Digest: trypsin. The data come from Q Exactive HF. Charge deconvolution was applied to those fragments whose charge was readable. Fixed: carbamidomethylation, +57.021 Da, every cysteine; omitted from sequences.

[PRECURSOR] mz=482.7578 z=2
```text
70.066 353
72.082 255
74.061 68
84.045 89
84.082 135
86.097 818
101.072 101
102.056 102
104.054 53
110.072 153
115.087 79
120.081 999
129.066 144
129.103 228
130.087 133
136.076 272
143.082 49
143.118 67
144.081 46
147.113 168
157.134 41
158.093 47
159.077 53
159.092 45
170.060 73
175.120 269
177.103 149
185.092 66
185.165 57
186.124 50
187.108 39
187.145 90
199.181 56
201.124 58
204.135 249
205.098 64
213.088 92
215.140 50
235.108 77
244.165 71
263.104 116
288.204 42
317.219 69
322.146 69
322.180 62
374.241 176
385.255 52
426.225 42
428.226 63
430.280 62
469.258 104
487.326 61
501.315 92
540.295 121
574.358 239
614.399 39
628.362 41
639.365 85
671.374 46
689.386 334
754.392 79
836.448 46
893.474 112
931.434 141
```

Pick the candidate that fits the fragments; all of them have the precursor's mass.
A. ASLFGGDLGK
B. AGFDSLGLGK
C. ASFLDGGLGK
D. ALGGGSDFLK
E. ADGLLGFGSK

Choose B, AGFDSLGLGK. The matched b and y ions number 5 for A, 11 for B, 6 for C, 2 for D and 2 for E.

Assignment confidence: 0.99
Assignments: [(120.081, "imm. F"), (86.097, "imm. L/I"), (689.386, "y7+"), (204.135, "y2+"), (574.358, "y6+"), (129.103, "y1-H2O+"), (374.241, "y4+"), (147.113, "y1+"), (177.103, "internal GF-CO"), (129.066, "b2+"), (84.082, "imm. K-NH3"), (130.087, "y1-NH3+"), (263.104, "internal FD"), (893.474, "y9+"), (101.072, "a2+"), (235.108, "internal FD-CO"), (244.165, "y5++"), (317.219, "y3+"), (205.098, "internal GF"), (487.326, "y5+"), (201.124, "internal SL"), (186.124, "y2-H2O+"), (836.448, "y8+"), (671.374, "y7-H2O+"), (187.108, "y2-NH3+")]